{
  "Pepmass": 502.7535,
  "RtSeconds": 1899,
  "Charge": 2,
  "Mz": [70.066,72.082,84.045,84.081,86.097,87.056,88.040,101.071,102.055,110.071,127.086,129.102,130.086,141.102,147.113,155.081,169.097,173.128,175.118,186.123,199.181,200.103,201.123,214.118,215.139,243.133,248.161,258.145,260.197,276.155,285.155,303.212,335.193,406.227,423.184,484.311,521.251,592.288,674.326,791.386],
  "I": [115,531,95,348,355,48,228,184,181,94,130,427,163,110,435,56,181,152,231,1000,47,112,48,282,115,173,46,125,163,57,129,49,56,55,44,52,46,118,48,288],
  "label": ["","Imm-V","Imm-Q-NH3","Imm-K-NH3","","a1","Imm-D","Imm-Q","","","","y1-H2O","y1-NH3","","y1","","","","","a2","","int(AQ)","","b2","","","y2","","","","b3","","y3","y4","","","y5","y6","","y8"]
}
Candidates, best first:
1) NVAQADASTK (confidence 0.99)
PTMs: none
Molecular formula: C40H69N13O17
Theoretical neutral mass: 1003.4934 Da
Matched intensity: 64%
Cleavages seen: 8 of 9
Precursor neutral mass: 1003.492 Da
Order not shown by the fragments: N1-V2

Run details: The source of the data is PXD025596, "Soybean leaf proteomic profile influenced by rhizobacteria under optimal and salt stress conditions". Source species: Glycine max. Conditions of this sample: material: leaf; setting: growth chamber, vermiculite; time: 28 days after planting. The peptides come from proteins digested with trypsin. The data come from Q Exactive HF.